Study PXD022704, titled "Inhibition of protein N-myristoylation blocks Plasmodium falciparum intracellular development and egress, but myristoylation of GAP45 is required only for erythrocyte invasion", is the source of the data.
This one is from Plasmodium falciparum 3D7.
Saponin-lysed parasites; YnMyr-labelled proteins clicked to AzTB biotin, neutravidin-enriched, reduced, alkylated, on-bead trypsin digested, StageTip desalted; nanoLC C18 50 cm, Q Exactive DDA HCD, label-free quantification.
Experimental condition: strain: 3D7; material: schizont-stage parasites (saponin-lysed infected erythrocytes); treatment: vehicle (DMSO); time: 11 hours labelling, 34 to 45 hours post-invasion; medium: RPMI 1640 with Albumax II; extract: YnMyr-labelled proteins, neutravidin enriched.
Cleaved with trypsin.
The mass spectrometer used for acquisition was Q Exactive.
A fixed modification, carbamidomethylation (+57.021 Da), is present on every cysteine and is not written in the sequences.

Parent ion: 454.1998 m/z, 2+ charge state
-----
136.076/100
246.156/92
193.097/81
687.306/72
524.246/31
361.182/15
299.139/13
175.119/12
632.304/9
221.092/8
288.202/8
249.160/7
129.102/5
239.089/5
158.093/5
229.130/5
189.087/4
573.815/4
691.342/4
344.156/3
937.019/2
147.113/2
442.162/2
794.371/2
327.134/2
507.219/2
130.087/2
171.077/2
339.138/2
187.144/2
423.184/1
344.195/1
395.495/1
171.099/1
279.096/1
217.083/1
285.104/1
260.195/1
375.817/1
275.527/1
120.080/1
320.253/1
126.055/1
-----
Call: GYYYDAR (0.98)
Modified residues: none | Share of listed intensity explained: 86% | Backbone bonds with an ion: 5 of 6 | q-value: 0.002 | Source protein: Bax inhibitor 1, putative (PF3D7_1248500, Q8I4U9) | Protein positions: 44-50 | Protein's organism: Plasmodium falciparum | Measured neutral mass: 906.385 Da
Peak annotations:
-----
136.076/100 (Imm-Y)
246.156/92 (y2)
193.097/81 (a2)
687.306/72 (y5)
524.246/31 (y4)
361.182/15 (y3)
299.139/13 (int YY-CO)
175.119/12 (y1)
632.304/9 (?)
221.092/8 (b2)
288.202/8 (?)
249.160/7 (?)
129.102/5 (?)
239.089/5 (?)
158.093/5 (y1-NH3)
229.130/5 (y2-NH3)
189.087/4 (?)
573.815/4 (?)
691.342/4 (?)
344.156/3 (y5²⁺)
937.019/2 (?)
147.113/2 (?)
442.162/2 (int YYD)
794.371/2 (?)
327.134/2 (int YY)
507.219/2 (y4-NH3)
130.087/2 (?)
171.077/2 (?)
339.138/2 (?)
187.144/2 (?)
423.184/1 (?)
344.195/1 (?)
395.495/1 (?)
171.099/1 (?)
279.096/1 (int YD)
217.083/1 (?)
285.104/1 (?)
260.195/1 (?)
375.817/1 (?)
275.527/1 (?)
120.080/1 (?)
320.253/1 (?)
126.055/1 (?)
-----